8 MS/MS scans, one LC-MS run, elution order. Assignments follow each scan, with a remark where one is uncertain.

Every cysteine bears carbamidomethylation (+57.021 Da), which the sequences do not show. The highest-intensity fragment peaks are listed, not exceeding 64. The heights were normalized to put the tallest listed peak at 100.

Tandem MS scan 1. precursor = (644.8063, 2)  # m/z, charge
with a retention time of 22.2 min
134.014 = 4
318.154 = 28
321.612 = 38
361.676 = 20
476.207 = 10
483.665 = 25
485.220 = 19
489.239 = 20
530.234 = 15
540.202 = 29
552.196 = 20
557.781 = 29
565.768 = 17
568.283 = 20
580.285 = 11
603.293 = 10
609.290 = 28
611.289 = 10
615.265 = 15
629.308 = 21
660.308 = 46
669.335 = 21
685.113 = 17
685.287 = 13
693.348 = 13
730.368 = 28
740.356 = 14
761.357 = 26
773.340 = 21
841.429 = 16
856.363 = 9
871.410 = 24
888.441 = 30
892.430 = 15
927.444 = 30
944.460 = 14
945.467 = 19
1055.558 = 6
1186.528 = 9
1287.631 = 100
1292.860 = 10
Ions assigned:
ion	m/z
y4	489.239
y5 +N	603.293
y6 +G	660.308
y9 +GQV	944.460
y10++ +W	565.768
y11++ +S	609.290
b5	530.234
b6 +V	629.308
y9-NH3	927.444
b6-H2O	611.289
Sequences that fit:
1. ASWGQVGNQ(+0.98)NAR (0.60)
2. ASWGQVGNQN(+0.98)AR (0.25)
3. ASWGQVGN(+0.98)QNAR (0.10)

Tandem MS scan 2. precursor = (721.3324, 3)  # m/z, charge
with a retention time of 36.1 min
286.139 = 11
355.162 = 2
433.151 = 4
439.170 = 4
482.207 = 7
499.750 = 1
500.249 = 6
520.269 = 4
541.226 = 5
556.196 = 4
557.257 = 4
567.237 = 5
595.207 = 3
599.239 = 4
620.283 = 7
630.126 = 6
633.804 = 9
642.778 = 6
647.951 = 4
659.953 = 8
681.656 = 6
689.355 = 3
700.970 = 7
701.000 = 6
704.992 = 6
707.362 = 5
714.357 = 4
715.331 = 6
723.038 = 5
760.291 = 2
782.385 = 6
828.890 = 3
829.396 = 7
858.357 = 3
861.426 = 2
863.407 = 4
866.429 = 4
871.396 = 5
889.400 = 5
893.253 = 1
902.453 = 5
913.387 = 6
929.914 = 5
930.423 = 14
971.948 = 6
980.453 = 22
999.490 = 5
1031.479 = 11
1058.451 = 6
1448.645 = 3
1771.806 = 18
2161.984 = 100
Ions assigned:
ion	m/z
y5	714.357
y6 +F	861.426
y7++ +H	499.750
y11++	707.362
y13++ +ED	829.396
y14 +N	1771.806
y15++ +S	929.914
y16++ +T	980.453
b13	1448.645
b16++ +TYF	930.423
y16-NH3++	971.948
b3-H2O	286.139
b12-NH3++	642.778
precursor-H2O+++	715.331
precursor	2161.984
Sequences that fit:
1. TTTSNEDKASQ(+0.98)HFTYFQR (0.80)
2. TTTSN(+0.98)EDKASQHFTYFQR (0.05)

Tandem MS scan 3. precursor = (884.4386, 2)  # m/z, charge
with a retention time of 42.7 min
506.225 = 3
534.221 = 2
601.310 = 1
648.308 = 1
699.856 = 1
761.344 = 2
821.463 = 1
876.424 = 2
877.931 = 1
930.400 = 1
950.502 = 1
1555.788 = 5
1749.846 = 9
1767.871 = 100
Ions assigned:
ion	m/z
y6	821.463
y7 +E	950.502
y13	1555.788
b5	534.221
b7 +LN	761.344
a5	506.225
precursor	1767.871
Sequences that fit:
1. PDTGYLNGEQYNIRK (0.90)

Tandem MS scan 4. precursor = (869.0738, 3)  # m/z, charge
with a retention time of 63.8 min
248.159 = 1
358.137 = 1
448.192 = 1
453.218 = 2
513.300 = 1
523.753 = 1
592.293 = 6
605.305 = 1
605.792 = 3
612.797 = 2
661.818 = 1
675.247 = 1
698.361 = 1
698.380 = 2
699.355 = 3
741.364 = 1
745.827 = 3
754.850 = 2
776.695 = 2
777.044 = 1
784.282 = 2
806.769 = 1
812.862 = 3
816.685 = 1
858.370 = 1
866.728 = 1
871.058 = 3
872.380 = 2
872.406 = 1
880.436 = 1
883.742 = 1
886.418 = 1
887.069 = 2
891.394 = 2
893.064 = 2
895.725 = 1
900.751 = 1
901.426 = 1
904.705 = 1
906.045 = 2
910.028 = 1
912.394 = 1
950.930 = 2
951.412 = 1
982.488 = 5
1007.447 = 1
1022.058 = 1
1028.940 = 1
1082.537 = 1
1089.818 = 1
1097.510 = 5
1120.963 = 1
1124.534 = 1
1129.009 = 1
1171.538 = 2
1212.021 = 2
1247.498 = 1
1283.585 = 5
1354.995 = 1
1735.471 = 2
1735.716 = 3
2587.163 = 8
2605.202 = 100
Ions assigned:
ion	m/z
y2 +TK	248.159
y5 +NET	592.293
y8 +YNI	982.488
y9 +D	1097.510
y10 +W	1283.585
y15++	901.426
y18++ +HKP	1082.537
b11++	661.818
b12++ +W	754.850
b15++ +DYN	950.930
b16++ +I	1007.447
b18++ +NE	1129.009
b7-NH3	886.418
precursor	2605.202
Sequences that fit:
1. N(+0.98)YYHKPVASFNWDYNINETTK (0.75)
2. NYYHKPVASFN(+0.98)WDYNINETTK (0.05)
3. another sequence or form (0.20)

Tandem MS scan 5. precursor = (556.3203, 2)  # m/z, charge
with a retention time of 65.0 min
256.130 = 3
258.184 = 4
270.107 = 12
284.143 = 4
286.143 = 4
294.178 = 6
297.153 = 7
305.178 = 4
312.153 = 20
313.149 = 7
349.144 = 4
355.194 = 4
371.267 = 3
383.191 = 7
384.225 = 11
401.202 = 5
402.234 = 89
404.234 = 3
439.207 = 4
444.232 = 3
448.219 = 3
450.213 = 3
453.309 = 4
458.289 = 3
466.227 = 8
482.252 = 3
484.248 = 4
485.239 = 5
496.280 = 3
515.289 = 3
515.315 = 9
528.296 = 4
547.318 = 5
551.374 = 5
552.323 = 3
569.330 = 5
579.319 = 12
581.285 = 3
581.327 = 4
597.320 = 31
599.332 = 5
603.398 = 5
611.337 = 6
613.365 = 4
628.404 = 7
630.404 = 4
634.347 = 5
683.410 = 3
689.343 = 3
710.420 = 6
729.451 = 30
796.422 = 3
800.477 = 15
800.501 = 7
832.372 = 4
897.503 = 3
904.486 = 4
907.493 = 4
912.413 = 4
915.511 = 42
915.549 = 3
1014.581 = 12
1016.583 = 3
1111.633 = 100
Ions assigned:
ion	m/z
y3 +TGK	305.178
y4 +P	402.234
y5 +I	515.315
y6 +L	628.404
y7 +T	729.451
y8 +A	800.477
y9 +D	915.511
y10 +V	1014.581
b3 +PVD	312.153
b4 +A	383.191
b5 +T	484.248
b6 +L	597.320
b7 +I	710.420
y4-H2O	384.225
y9-H2O	897.503
b5-H2O	466.227
b6-H2O	579.319
a4	355.194
a6	569.330
precursor-H2O++	547.318
precursor	1111.633
int PTG	256.130
int DATL	401.202
Sequences that fit:
1. PVDATLIPTGK (0.99)

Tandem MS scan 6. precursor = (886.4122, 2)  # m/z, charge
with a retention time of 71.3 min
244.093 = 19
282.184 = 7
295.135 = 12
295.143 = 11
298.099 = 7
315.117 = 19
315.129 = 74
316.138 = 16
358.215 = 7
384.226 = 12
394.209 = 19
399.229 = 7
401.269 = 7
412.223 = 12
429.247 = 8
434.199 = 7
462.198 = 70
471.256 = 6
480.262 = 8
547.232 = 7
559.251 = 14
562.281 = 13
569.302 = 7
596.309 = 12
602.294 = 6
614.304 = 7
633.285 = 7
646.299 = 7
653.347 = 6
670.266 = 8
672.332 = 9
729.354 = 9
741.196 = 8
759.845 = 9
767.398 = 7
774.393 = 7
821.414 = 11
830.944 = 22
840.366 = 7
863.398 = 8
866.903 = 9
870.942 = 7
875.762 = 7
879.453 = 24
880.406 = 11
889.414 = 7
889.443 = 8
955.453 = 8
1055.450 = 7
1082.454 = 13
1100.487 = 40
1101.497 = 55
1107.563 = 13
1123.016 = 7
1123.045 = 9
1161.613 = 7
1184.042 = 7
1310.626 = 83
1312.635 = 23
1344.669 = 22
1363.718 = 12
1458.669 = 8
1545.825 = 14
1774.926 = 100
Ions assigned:
ion	m/z
y7	840.366
y9 +PY	1100.487
y11 +PI	1310.626
y12++ +F	729.354
b2 +NE	244.093
b3 +A	315.129
b4 +F	462.198
b5 +P	559.251
b6 +I	672.332
b3-NH3	298.099
int FPI	358.215
int AFPI	429.247
int PIPY	471.256
Sequences that fit:
1. NEAFPIPYSEFNN(+0.98)TK (0.40)
2. NEAFPIPYSEFN(+0.98)NTK (0.40)
3. another sequence or form (0.20)

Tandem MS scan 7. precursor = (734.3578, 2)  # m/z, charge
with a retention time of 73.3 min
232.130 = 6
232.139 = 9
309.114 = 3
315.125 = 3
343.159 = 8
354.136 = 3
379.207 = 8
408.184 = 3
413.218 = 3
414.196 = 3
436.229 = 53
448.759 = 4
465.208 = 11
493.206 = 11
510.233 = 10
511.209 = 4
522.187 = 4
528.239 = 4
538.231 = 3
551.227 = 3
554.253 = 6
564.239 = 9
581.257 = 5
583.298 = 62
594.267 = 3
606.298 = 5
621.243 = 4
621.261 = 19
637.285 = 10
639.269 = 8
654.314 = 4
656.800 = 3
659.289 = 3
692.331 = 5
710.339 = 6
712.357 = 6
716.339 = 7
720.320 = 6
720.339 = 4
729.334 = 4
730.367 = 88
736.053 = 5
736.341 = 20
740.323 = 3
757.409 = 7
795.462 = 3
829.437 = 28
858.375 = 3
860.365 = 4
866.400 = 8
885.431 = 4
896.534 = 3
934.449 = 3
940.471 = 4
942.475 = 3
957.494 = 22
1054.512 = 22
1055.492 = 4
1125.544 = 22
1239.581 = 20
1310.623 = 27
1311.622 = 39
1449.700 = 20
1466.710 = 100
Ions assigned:
ion	m/z
y2 +GR	232.139
y3 +F	379.207
y4 +G	436.229
y5 +F	583.298
y6 +F	730.367
y7 +V	829.437
y8 +Q	957.494
y9 +N(-17.03)	1054.512
y10 +A	1125.544
y12 +AD	1311.622
b4	343.159
b5 +A	414.196
b6 +N(-17.03)	511.209
b7 +Q	639.269
y8-NH3	940.471
b6-H2O	493.206
b7-H2O	621.261
b8-H2O	720.339
Sequences that fit:
1. GVADAN(-17.03)QVFFGFGR (0.65)
2. GVADANQ(-17.03)VFFGFGR (0.10)
3. another sequence or form (0.25)

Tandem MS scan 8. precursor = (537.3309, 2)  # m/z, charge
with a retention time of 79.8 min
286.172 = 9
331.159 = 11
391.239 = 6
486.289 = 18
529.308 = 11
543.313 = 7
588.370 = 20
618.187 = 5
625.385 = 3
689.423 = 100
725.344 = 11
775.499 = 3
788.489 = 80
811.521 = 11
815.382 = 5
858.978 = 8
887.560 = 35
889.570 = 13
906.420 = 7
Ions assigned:
ion	m/z
y6	588.370
y7 +T	689.423
y8 +V	788.489
y9 +V	887.560
b3 +SVV	286.172
b5 +VT	486.289
Sequences that fit:
1. SVVVTTALGVK (0.90)

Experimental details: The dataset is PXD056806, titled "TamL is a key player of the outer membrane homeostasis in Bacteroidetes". Sample origin: Flavobacterium johnsoniae. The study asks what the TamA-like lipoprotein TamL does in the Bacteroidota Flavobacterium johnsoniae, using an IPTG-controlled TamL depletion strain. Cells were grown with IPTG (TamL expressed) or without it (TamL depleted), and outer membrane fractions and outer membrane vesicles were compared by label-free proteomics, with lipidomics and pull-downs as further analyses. The sample: medium: CYE medium. The peptides come from proteins digested with trypsin. MS used: timsTOF Pro.